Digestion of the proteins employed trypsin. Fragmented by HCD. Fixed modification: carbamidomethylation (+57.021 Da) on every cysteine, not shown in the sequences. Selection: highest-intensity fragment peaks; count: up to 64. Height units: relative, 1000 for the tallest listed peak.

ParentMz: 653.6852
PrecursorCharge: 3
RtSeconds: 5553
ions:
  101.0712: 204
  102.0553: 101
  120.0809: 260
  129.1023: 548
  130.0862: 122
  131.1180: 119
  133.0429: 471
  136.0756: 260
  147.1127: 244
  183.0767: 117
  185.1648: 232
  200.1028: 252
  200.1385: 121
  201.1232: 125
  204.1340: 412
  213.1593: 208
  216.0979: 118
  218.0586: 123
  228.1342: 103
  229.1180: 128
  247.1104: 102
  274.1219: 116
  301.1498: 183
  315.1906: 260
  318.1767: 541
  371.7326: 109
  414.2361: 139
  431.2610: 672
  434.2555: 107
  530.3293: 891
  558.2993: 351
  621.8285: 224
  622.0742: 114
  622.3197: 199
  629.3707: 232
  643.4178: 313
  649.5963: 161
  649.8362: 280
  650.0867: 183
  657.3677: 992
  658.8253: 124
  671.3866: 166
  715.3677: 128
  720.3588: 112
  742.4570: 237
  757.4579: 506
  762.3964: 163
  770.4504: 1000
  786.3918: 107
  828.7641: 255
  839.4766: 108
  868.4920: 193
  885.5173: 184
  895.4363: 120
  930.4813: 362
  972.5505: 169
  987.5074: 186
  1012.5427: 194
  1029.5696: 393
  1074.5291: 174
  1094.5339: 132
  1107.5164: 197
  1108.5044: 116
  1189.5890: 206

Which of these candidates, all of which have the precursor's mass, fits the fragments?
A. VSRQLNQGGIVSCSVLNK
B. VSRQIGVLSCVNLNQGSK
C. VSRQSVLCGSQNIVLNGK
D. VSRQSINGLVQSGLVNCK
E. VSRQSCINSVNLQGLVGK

Choice C, VSRQSVLCGSQNIVLNGK.

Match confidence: very strong, 99%
Peak labels:
147.1127,y1
204.1340,y2
318.1767,y3
431.2610,y4
530.3293,y5
643.4178,y6
757.4579,y7
885.5173,y8
972.5505,y9
1029.5696,y10
1189.5890,y11
558.2993,b5
657.3677,b6
770.4504,b7
930.4813,b8
987.5074,b9
1074.5291,b10
658.8253,b12++
715.3677,b13++
129.1023,y1-H2O
130.0862,y1-NH3
301.1498,y3-NH3
414.2361,y4-NH3
868.4920,y8-NH3
1012.5427,y10-NH3
629.3707,a6
742.4570,a7
185.1648,internal-VL-CO
200.1385,internal-NI-CO
213.1593,internal-VL
216.0979,internal-QS
218.0586,internal-CG
228.1342,internal-NI
274.1219,internal-LC
101.0712,immonium Q
133.0429,immonium C(cam)